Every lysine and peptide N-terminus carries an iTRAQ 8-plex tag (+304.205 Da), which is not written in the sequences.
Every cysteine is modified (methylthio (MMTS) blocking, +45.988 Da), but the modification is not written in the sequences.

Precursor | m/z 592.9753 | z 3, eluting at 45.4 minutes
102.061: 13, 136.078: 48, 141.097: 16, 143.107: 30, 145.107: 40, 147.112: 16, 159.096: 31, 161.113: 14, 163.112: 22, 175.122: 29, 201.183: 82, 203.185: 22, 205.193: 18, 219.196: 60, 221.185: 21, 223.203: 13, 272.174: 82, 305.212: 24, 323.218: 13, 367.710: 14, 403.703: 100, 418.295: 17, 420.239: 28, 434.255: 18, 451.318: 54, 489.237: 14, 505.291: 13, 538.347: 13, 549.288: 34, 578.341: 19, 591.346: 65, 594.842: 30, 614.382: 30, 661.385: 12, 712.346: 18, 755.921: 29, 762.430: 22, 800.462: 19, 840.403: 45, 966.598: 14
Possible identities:
- DEYQHWYK (99%)
Molecular formula: C69[13C]14H117N19[15N]2O22
Theoretical neutral mass: 1775.9092 Da
Intensity explained: 26%
Bonds covered: 7 of 7
Precursor neutral mass: 1775.904 Da
Matched peaks:
y_1: 451.318
immonium Y: 136.078
b_4: 840.403
b_2: 549.288
y_2: 614.382
b_1: 420.239
intact tag: 305.212
y_3: 800.462
b_3: 712.346
b_5²⁺: 489.237

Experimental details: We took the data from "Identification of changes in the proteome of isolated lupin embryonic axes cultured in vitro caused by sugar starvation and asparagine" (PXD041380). Species listed for the study: Lupinus albus and Lupinus mutabilis. The study asks how sugar starvation and asparagine feeding change the proteome of lupin embryonic axes, with a focus on lipid breakdown, peroxisomes and autophagy. Embryonic axes of white lupin and Andean lupin were isolated from imbibed seeds and cultured for 96 h in the dark on Heller medium with or without 60 mM sucrose, each with or without 35 mM asparagine. Proteins were compared by multiplexed iTRAQ labelling in three independent experiments. Experimental condition: material: embryonic axes; time: 96 h in vitro culture; medium: Heller medium. Peptides were produced with trypsin as the protease. The peptides were measured on Q Exactive.